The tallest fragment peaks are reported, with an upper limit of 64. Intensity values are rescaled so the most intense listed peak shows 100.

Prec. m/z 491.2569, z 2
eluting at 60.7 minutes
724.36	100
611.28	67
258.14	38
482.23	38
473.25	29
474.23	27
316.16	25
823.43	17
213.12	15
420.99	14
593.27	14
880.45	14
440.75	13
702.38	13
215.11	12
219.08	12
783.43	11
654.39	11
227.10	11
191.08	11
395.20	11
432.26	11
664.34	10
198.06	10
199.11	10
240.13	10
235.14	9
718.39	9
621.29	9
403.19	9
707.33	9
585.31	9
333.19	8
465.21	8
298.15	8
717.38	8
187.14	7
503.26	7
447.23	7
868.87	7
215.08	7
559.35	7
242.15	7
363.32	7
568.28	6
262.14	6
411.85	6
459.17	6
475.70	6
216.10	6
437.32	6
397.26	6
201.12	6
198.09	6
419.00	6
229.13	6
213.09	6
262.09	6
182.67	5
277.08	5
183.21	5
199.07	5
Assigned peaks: 240.13 [b3-H2O], 258.14 [b3], 395.20 [y3], 465.21 [y4-NH3], 482.23 [y4], 593.27 [y5-H2O], 611.28 [y5], 707.33 [y6-NH3], 724.36 [y6], 823.43 [y7], 880.45 [y8]
Likeliest peptide: TGVLESGYR
P(correct): 90%
Mods: none; Chemical formula: C42H68N12O15; Monoisotopic mass: 980.4927 Da; Share of listed intensity explained: 41%; Bonds covered: 6 of 8; Protein match: HIT family protein (CT0058, Q8KGB0); Residues: 79-87; Precursor neutral mass: 980.499 Da; Order not shown by the fragments: G7-R9

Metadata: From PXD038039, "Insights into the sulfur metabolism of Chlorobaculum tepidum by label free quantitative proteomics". Sample from Chlorobaculum tepidum TLS. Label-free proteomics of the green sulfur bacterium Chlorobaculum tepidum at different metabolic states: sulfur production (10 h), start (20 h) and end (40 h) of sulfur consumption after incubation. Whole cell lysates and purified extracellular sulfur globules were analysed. Recorded for this sample: material: whole cell lysate; time: 20 hours post incubation. The digestion used trypsin. The fragmentation method was HCD.